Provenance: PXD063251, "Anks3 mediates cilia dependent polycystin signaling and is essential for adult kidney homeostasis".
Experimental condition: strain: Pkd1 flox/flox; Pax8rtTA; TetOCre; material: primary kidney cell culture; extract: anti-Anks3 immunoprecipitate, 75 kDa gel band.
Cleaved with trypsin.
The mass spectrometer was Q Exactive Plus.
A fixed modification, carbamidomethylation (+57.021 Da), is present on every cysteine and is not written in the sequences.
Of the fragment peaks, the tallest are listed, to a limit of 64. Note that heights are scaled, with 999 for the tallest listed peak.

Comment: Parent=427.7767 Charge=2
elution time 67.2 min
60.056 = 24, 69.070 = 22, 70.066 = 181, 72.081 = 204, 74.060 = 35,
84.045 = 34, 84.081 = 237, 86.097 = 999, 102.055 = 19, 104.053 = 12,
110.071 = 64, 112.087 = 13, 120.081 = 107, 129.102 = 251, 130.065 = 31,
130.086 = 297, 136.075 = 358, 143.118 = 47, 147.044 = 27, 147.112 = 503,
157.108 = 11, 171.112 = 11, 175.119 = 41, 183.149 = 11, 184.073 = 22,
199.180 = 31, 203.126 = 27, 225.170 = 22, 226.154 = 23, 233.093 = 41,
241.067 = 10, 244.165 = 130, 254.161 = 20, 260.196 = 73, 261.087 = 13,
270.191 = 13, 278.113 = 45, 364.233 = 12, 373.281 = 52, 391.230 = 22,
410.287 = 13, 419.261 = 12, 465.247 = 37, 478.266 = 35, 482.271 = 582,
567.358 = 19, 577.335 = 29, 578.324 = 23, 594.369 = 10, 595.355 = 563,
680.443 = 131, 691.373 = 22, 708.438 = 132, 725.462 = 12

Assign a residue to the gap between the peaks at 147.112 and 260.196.
The spacing of 113.084 matches leucine or isoleucine (L/I), whose residue mass is 113.084.

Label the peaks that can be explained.
147.11  y(1) +K
260.20  y(2) +I
373.28  y(3) +L
270.19  b(2) +RL
482.27  b(4) +PD
595.36  b(5) +L
708.44  b(6) +I
129.10  y(1)-H2O
130.09  y(1)-NH3
465.25  b(4)-NH3
578.32  b(5)-NH3
567.36  a(5)
680.44  a(6)
419.26  prec-NH3²⁺
70.07  imm P
84.08  imm K-NH3
86.10  imm L/I
112.09  imm R-NH3

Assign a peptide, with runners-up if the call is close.
RLPDLIK
Confidence: probable, 90%